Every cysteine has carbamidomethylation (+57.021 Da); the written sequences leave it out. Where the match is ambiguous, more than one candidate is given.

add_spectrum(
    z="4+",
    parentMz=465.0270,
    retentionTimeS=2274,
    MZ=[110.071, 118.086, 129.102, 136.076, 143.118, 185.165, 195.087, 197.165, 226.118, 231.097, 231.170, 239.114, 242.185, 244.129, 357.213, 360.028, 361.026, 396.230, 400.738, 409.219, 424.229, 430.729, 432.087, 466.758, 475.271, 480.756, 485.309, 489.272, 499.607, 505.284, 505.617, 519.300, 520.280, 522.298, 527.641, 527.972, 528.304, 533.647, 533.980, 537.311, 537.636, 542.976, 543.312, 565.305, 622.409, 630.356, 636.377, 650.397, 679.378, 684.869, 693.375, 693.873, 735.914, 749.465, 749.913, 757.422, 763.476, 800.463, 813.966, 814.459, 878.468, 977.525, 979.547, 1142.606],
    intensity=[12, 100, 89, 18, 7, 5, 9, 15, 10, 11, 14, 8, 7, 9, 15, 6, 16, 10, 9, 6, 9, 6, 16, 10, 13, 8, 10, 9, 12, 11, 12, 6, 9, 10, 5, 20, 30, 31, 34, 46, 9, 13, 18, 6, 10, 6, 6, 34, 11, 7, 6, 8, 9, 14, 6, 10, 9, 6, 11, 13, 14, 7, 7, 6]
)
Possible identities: {"KIDKYTEVLKTHGLLV": 0.99}
Mods: none
Chemical formula: C86H145N21O24
Mass error: +0.9 ppm
Share of listed intensity explained: 37%
Neutral mass: 1856.079 Da
Order taken from the database: K1-I2, Y5-E7, L9-G13
Peak identities: [(118.086, "y1"), (543.312, "b14^3+ isotope"), (136.076, "imm. Y"), (357.213, "b3"), (878.468, "b7"), (749.465, "y7-18"), (231.170, "y2"), (542.976, "b14^3+"), (505.617, "b13^3+ isotope"), (110.071, "imm. H"), (813.966, "b14^2+"), (505.284, "b13^3+"), (485.309, "b4"), (757.422, "b13^2+"), (424.229, "int(KTHG)"), (489.272, "b8^2+"), (520.280, "int(IDKY)"), (480.756, "b8-17^2+"), (242.185, "b2"), (977.525, "b8"), (409.219, "int(THGL)"), (430.729, "b7-18^2+"), (630.356, "b5-18")]

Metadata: The sample derives from Homo sapiens. Experimental condition: treatment: untreated. Proteins were digested with trypsin. MS2 spectra: HCD, acquired on Orbitrap Exploris 240.